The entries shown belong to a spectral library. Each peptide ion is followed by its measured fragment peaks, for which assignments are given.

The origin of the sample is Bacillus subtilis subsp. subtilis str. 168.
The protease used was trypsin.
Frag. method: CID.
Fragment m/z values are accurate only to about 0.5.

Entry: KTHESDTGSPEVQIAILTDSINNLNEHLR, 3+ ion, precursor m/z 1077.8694
425.31	17	y3
597.42	14	?
668.45	34	y5
698.69	28	?
699.39	16	?
746.80	17	?
755.35	16	b14++
756.21	27	?
781.68	33	y6
782.63	18	y6 13C
791.19	93	b15++
792.07	17	?
838.69	18	?
847.67	67	b16++
895.39	37	y7
896.40	18	y7 13C
904.22	41	b17++
943.50	29	b9
944.66	15	b9 13C
954.90	31	b18++
991.59	20	y8-H2O
1002.03	70	?
1009.60	60	y8
1010.74	39	y8 13C
1011.90	19	?
1029.84	17	?
1034.10	21	?
1035.44	32	y28+++
1055.63	22	b20++
1056.63	16	?
1060.85	14	?
1122.77	25	y9
1145.43	35	y20++
1169.36	31	b22++
1189.03	16	y21++
1195.83	30	?
1209.28	17	?
1209.89	39	y10
1210.83	22	y10 13C
1217.92	16	?
1268.19	47	?
1268.88	21	b12
1269.82	16	b12 13C
1283.11	32	b24++
1324.89	48	y11
1326.03	38	y11 13C
1327.02	15	?
1369.31	37	?
1396.80	15	b13
1404.71	20	?
1409.03	19	?
1410.02	16	?
1425.75	100	y12
1426.87	44	y12 13C
1427.89	20	?
1473.31	28	?
1509.99	14	b14
1521.77	15	y13-NH3
1529.71	24	b28++
1530.62	17	?
1539.00	50	y13
1539.99	34	y13 13C
1581.02	17	b15
1694.05	19	b16
Chance of being right: 99%

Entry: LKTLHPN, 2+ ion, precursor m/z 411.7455
129.07	12	?
197.16	3	?
213.07	2	?
225.23	1	?
230.09	22	y2
242.17	12	b2
304.00	1	?
325.30	1	?
343.27	2	b3
345.84	4	?
346.84	1	?
349.15	2	?
352.18	3	?
355.03	14	?
355.74	2	?
359.61	1	?
361.65	1	?
367.21	5	y3
371.14	1	?
393.52	3	?
394.34	9	?
395.24	2	?
396.90	2	?
399.12	2	?
402.84	100	precursor-H2O++
403.70	6	?
456.28	3	b4
480.31	4	y4
504.28	2	?
505.90	13	?
509.45	2	?
517.97	1	?
529.41	1	?
534.31	1	?
563.27	6	y5-H2O
564.42	2	y5-H2O 13C
565.55	1	?
572.45	1	?
575.41	6	b5-H2O
576.42	1	?
581.33	56	y5
582.34	6	y5 13C
593.41	27	b5
594.45	3	b5 13C
605.31	5	?
606.36	3	?
607.43	1	?
709.51	2	y6
Chance of being right: 99%

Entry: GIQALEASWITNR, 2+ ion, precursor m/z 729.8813
390.34	58	y3
503.31	65	y4
580.23	23	?
581.35	20	?
598.49	22	?
612.32	37	b6
632.63	19	?
635.86	25	?
644.93	51	y11++
655.82	22	?
660.90	28	?
663.76	32	?
664.90	21	?
674.32	26	?
675.44	31	?
676.36	36	?
680.58	23	?
683.51	95	b7
685.57	25	?
687.59	22	?
689.54	96	y5
695.45	24	?
696.83	32	?
698.32	33	?
701.85	20	y12++
707.43	34	?
710.28	21	?
711.56	73	?
712.42	43	?
713.40	43	?
715.84	29	?
717.83	27	?
720.35	42	?
721.17	29	?
767.15	19	?
770.40	54	b8
776.52	100	y6
777.47	22	y6 13C
787.85	38	?
791.16	28	?
820.03	29	?
830.84	38	?
846.75	22	?
847.67	66	y7
855.04	21	?
859.33	31	?
865.57	20	?
883.51	19	?
892.61	20	?
894.73	21	?
897.53	20	?
900.44	32	?
907.32	23	?
938.69	42	?
942.84	22	?
956.62	44	b9
959.69	21	?
962.38	20	?
976.65	81	y8
1020.44	22	?
1069.62	72	b10
1089.69	22	y9
1160.88	27	y10
1170.84	40	b11
Chance of being right: 99%

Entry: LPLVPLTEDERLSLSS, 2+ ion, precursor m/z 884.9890
310.16	8	?
324.20	10	b3
395.39	10	a4
409.34	5	?
423.38	14	b4
437.42	4	?
443.29	5	?
522.40	5	?
540.34	9	?
556.55	3	?
625.41	3	y11++
635.46	9	?
653.41	42	?
656.57	4	?
657.55	3	?
673.91	5	y12++
688.01	3	?
723.51	8	y13++
730.54	3	?
732.67	6	?
738.59	12	?
739.63	4	?
747.95	3	?
748.61	6	?
752.55	3	?
766.42	39	?
775.72	3	?
780.12	5	?
784.63	4	?
789.30	6	?
791.63	8	y7
792.49	4	y7 13C
793.55	6	?
819.37	3	?
823.63	7	?
826.55	3	?
828.78	11	y15++
832.46	3	?
833.20	6	?
841.48	7	?
849.51	4	?
858.78	9	?
864.89	3	?
866.66	7	?
867.55	26	?
868.50	5	?
875.76	4	?
933.70	3	?
978.61	9	b9
1035.52	5	y9
1060.50	8	?
1064.05	4	?
1098.29	6	?
1099.22	4	?
1103.88	3	?
1112.47	4	?
1121.10	4	?
1136.84	3	?
1137.60	3	?
1328.82	3	y12-H2O
1346.82	100	y12
1347.84	52	y12 13C
1348.82	9	?
1445.87	6	?
Chance of being right: 99%